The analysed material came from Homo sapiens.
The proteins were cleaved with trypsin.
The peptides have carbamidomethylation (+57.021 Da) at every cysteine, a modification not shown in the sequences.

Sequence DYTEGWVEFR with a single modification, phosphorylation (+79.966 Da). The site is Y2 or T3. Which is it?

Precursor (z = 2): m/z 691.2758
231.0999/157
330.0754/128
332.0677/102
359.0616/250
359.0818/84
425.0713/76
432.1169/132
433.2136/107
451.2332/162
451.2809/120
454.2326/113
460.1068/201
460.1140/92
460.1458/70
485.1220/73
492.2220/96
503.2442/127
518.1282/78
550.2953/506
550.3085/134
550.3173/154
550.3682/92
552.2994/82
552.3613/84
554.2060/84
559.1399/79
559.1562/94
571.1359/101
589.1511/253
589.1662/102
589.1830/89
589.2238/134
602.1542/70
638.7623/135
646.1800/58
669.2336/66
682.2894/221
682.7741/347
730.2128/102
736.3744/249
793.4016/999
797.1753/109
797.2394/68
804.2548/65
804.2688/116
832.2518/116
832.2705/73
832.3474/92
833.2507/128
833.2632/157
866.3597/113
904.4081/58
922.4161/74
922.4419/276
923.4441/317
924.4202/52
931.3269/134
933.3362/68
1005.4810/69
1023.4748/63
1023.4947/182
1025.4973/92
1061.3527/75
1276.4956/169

The site of modification is Y2; the peptide is DY(ph)TEGWVEFR. Take b(2) at 359.0616 and y(8) at 1023.4947: this evidence fits Y2 and not T3.

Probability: 98%
Fragment assignments: 231.10 -> int TE, 359.06 -> b(2), 432.12 -> a(3), 433.21 -> y(3)-H2O, 451.23 -> y(3), 460.11 -> b(3), 503.24 -> y(8)-H2O 2+, 550.30 -> y(4), 571.14 -> b(4)-H2O, 589.15 -> b(4), 646.18 -> b(5), 682.77 -> p-NH3 2+, 736.37 -> y(5), 793.40 -> y(6), 832.25 -> b(6), 922.44 -> y(7), 923.44 -> y(7) iso1, 931.33 -> b(7), 1005.48 -> y(8)-H2O, 1023.49 -> y(8)